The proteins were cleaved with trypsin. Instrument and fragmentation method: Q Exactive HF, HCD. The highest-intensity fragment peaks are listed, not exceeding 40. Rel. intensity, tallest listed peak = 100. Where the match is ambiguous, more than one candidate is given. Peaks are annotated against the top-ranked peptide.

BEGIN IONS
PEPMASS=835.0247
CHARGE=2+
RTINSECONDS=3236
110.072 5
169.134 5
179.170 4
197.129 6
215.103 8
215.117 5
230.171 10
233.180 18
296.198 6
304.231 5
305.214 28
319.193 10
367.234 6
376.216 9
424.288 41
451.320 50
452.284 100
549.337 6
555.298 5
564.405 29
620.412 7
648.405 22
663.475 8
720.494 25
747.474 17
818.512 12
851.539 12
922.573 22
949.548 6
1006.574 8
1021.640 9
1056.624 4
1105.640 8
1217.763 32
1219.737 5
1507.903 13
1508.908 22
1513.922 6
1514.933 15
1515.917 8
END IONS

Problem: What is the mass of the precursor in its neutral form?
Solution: In daltons, 1668.035, from (m/z − 1.00728) × 2.

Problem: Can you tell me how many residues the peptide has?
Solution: It has 10 residues.

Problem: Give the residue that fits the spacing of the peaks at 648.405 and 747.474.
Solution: It works out to 99.069, which fits valine (V) (residue mass 99.068).

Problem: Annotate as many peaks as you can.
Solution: 451.32 (y1); 564.41 (y2); 663.48 (y3); 720.49 (y4); 851.54 (y5); 922.57 (y6); 1021.64 (y7); 1217.76 (y9); 452.28 (b1); 549.34 (b2); 648.41 (b3); 747.47 (b4); 818.51 (b5); 949.55 (b6); 1006.57 (b7); 1105.64 (b8); 424.29 (a1); 620.41 (a3); 169.13 (PV-CO internal); 197.13 (PV internal); 296.20 (PVV internal); 367.23 (PVVA internal); 555.30 (PVVAMG internal); 305.21 (tag ion)

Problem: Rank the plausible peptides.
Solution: [TMTpro]-FPVVAMGVLK[TMTpro] [confident, 99%]

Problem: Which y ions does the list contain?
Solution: y1, y2, y3, y4, y5, y6, y7 and y9.

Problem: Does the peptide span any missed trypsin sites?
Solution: None were missed.

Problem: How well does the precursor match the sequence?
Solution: +3.3 ppm, based on a calculated m/z of 835.0220.